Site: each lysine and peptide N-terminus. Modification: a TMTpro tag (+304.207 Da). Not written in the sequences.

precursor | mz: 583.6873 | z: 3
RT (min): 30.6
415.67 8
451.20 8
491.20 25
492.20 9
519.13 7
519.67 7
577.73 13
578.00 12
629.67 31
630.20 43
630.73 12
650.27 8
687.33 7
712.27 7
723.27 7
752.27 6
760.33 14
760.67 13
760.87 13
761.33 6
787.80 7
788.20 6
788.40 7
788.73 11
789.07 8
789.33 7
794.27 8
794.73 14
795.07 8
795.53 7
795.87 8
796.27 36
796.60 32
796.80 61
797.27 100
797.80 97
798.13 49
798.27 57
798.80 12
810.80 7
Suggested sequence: ADNKFNK (85%)
PTMs: only the fixed ones
Molecular formula: C60[13C]21H132N14[15N]6O21
Intensity explained: 13%
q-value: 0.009
Protein's organism: Staphylococcus aureus
Order not fixed by the main ion series: N3-N6
Ion assignments:
y1	451.20
y5^2+	630.20
y6^2+	687.33
b2	491.20
precursor-18^3+	577.73
b2 isotope	492.20

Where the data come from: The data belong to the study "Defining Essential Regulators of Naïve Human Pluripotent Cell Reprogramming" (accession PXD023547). The sample was prepared from Homo sapiens. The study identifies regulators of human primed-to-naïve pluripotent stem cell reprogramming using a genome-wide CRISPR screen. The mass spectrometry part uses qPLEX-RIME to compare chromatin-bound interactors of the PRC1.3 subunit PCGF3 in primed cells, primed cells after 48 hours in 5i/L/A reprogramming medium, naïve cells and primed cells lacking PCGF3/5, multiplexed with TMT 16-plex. The sample: material: pluripotent stem cell chromatin; extract: anti-PCGF3+5 chromatin immunoprecipitation (RIME). Enzyme: trypsin. Data were collected with CID fragmentation on Orbitrap Fusion Lumos. Fragment masses are of low resolution, good to about 0.5 m/z.